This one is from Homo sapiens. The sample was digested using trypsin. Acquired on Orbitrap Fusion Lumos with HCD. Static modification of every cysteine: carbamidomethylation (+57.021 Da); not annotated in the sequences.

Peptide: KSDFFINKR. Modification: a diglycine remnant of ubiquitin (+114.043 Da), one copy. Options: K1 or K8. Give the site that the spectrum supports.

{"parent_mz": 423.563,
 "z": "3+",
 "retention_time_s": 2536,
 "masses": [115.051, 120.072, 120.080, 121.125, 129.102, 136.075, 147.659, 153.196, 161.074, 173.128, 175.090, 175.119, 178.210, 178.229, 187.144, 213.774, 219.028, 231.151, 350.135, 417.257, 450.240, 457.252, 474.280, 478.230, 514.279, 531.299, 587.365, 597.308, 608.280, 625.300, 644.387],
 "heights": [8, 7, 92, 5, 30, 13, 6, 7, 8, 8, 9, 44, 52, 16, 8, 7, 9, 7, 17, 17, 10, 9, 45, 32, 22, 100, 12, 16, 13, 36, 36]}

It sits on K8: KSDFFINK[+114.0429]R. The observation of y_3 at 531.299, b_5 at 625.300 and y_4 at 644.387 is consistent with K8 and inconsistent with K1.

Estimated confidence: 99%
Annotated peaks:
y_3: 531.30
Imm-F: 120.08
y_1: 175.12
b_5: 625.30
y_4: 644.39
b_4: 478.23
y_3-NH3: 514.28
SDF internal: 350.14
y_2: 417.26
b_5-NH3: 608.28